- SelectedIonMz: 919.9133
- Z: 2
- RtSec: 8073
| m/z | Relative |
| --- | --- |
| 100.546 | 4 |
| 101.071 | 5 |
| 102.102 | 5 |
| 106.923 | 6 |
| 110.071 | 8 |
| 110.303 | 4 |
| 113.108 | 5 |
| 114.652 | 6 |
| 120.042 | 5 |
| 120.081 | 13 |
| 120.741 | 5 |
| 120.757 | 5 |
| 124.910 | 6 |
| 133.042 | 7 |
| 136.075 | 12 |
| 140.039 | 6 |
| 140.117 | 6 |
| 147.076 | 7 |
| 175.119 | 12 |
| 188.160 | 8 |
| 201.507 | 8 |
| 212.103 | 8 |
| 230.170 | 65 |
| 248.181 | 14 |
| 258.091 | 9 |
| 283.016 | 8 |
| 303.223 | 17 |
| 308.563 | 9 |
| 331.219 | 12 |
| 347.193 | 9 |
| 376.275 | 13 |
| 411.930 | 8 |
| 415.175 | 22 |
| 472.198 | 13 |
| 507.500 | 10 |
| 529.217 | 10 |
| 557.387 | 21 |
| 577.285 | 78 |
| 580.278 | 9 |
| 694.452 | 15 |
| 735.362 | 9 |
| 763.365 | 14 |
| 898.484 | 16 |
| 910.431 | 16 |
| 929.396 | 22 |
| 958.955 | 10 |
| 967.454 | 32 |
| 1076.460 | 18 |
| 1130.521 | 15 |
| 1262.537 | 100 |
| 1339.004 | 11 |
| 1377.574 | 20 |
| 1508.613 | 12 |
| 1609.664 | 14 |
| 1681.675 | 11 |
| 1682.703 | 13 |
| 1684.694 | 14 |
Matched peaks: 120.081 imm F, 133.042 imm C(cam), 136.075 imm Y, 175.119 y1, 212.103 internal-GGP, 230.170 cleaved tag, 258.091 internal-PC[+57.0215], 303.223 a1, 331.219 b1, 415.175 y3-NH3, 472.198 y4-NH3, 529.217 y5-NH3, 577.285 b3, 763.365 b4, 910.431 b5, 929.396 y8, 967.454 b6, 1076.460 y9, 1130.521 b7, 1262.537 y10, 1377.574 y11, 1508.613 y12
Rank 1: [+229.1629]-TMDWFGYYGGPC[+57.0215]R, probability 99%
Elemental formula: C81[13C]4H116N19[15N]O22S2
Monoisotopic mass: 1837.8119 Da
Precursor error: +0.1 ppm
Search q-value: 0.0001
Protein: 4-hydroxy-2-oxoglutarate aldolase 1 (HOGA1, A0ABI7Y8B5)
Order not shown by the fragments: Y8-C12

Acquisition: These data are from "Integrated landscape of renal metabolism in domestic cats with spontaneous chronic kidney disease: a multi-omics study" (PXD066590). The sample under study is from Felis catus. Recorded for this sample: material: kidney medulla. Proteolysis: trypsin. Instrument used: Orbitrap Fusion Lumos.